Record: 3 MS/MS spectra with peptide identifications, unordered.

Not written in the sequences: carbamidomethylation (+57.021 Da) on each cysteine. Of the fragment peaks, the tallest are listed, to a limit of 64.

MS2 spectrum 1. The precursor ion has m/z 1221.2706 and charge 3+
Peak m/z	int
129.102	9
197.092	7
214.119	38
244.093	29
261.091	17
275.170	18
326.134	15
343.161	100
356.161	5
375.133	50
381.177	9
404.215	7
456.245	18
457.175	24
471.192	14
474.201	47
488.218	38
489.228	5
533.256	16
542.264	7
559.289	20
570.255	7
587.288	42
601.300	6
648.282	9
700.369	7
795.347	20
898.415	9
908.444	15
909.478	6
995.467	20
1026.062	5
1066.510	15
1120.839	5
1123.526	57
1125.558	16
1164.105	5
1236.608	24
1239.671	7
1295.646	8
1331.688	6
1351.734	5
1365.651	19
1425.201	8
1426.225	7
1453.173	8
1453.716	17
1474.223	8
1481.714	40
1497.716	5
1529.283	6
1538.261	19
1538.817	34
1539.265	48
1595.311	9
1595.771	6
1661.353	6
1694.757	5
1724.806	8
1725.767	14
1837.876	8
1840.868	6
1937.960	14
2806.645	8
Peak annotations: 343.161 b3 | 1123.526 y11 | 375.133 NEM internal | 474.201 b4 | 587.288 b5 | 1481.714 y28(2+) | 214.119 b2 | 488.218 NEMI internal | 244.093 NE internal | 1236.608 y12 | 457.175 b4-NH3 | 995.467 y9 | 559.289 a5 | 795.347 y7 | 1538.261 y29(2+) | 1365.651 y13 | 275.170 y3 | 261.091 EM internal | 533.256 y5 | 326.134 b3-NH3 | 908.444 y8 | 1066.510 y10 | 648.282 y6 | 129.102 y1-H2O | 1837.876 y17 | 197.092 b2-NH3 | 404.215 y4 | 700.369 b6 | 570.255 b5-NH3 | 489.228 y9-H2O(2+)
Putative peptide: VNEMIIGGGMAYTFLKVLNNMEIGASLFDEEGAK, probability 99%
PTMs: none
Explained intensity: 68%
Measured neutral mass: 3660.790 Da
Order not shown by the fragments: V1-N2, G7-V17, L18-M21, G32-K34

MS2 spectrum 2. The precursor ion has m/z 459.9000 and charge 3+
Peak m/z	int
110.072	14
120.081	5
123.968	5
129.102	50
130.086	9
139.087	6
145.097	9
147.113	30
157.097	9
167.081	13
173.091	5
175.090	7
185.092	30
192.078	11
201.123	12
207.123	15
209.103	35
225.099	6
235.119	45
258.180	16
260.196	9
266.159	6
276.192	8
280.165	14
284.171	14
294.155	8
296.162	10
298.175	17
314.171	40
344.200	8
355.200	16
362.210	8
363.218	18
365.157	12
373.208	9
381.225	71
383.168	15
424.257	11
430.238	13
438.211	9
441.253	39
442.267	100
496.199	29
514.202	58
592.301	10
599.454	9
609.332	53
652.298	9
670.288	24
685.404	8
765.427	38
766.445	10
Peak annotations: 381.225 y3 | 514.202 b5 | 609.332 y5 | 129.102 y1-H2O | 235.119 PH internal | 765.427 y7 | 209.103 b2 | 147.113 y1 | 496.199 b5-H2O | 670.288 b7 | 383.168 b4 | 207.123 PH-CO internal | 284.171 y2 | 110.072 H immonium | 365.157 b4-H2O | 592.301 y5-NH3 | 157.097 VG internal | 130.086 y1-NH3 | 225.099 HS internal | 266.159 y2-H2O
Putative peptide: AHSSMVGVN(deam)LPHK, probability 90%
PTMs: deamidation on N9
Explained intensity: 52%
Measured neutral mass: 1376.678 Da
Order not shown by the fragments: A1-H2, N9-L10

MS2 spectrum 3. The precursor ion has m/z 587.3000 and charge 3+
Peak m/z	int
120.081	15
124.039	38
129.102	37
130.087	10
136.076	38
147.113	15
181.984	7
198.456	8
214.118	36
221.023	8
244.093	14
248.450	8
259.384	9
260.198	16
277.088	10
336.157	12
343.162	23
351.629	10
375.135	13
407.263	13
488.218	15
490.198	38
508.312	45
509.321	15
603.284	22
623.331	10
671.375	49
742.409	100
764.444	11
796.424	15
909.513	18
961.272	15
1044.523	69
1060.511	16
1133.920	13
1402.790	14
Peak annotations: 742.409 y6 | 1044.523 y10 | 671.375 y5 | 508.312 y4 | 136.076 Y immonium | 490.198 b4 | 129.102 y1-H2O | 214.118 b2 | 343.162 b3 | 603.284 b5 | 260.198 y2 | 120.081 F immonium | 147.113 y1 | 244.093 NE internal | 407.263 y3 | 336.157 AYT internal | 130.087 y1-NH3
Putative peptide: VNEM(ox)IIGGGMAYTFLK, probability 90%
PTMs: oxidation on M4
Explained intensity: 69%
Measured neutral mass: 1758.878 Da
Order not shown by the fragments: V1-N2, G7-M10

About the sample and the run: Biological source: Homo sapiens. Digested with trypsin. Frag. method: HCD.